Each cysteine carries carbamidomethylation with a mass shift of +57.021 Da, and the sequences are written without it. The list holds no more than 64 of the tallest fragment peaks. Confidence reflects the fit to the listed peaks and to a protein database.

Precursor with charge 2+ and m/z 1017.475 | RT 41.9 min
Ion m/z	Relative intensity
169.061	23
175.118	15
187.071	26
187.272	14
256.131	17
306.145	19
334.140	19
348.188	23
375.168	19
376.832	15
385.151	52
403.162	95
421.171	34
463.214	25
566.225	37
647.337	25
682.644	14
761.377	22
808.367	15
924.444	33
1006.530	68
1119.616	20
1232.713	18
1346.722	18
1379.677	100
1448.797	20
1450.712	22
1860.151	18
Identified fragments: b2-H2O = 169.061 | b2 = 187.071 | PAS internal = 256.131 | a3 = 306.145 | b3 = 334.140 | y3 = 348.188 | b4-H2O = 403.162 | b4 = 421.171 | y4 = 463.214 | b5-H2O = 566.225 | y6 = 647.337 | y7 = 761.377 | y8 = 924.444 | y13 = 1379.677 | y14 = 1450.712
Candidate: [Acetyl]-SGFSYAPASTVYNAIDSNK
Probability: 0.90
PTMs: acetylation on the N-terminus
Intensity explained: 63%
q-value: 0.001
Protein's organism: Flavobacterium johnsoniae

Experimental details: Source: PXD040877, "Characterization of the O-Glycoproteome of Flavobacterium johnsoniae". The sample analysed here came from Flavobacterium johnsoniae UW101. Conditions of this sample: strain: UW101; extract: SDS-PAGE gel bands, trypsin digest. Enzyme: trypsin. For these measurements the instrument was Orbitrap Fusion Lumos.